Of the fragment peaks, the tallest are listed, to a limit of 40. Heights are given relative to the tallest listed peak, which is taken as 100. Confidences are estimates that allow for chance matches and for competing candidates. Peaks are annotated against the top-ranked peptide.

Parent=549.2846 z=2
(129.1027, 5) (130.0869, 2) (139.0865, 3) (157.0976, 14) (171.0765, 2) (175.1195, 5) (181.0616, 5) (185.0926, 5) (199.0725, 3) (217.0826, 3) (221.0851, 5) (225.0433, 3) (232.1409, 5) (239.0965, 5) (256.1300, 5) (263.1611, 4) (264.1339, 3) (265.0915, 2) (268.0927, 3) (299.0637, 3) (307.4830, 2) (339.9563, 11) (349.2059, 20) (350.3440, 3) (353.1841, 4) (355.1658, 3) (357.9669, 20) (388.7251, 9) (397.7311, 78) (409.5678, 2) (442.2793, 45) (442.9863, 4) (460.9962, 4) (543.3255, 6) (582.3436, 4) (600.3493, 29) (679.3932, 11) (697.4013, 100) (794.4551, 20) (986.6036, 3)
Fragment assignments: 175.1195 [y1 +R] | 232.1409 [y2 +G] | 442.2793 [y4 +PI] | 543.3255 [y5 +T] | 600.3493 [y6 +G] | 697.4013 [y7 +P] | 349.2059 [y7++] | 794.4551 [y8 +P] | 397.7311 [y8++] | 217.0826 [b2 +ES] | 263.1611 [y5-H2O++] | 582.3436 [y6-H2O] | 679.3932 [y7-H2O] | 388.7251 [y8-H2O++] | 199.0725 [b2-H2O] | 157.0976 [int(SP-CO)] | 185.0926 [int(SP)] | 256.1300 [int(PGT)] | 353.1841 [int(PPGT)]
Top hit: ESSPPGTPIGR
How sure: confident, 99%
Other contenders: none close
Modified residues: none | Theoretical neutral mass: 1096.5513 Da | Intensity explained: 80% | Stretches of unproven order: E1-S2, P8-I9

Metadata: The material is from Homo sapiens. Fragmentation: HCD.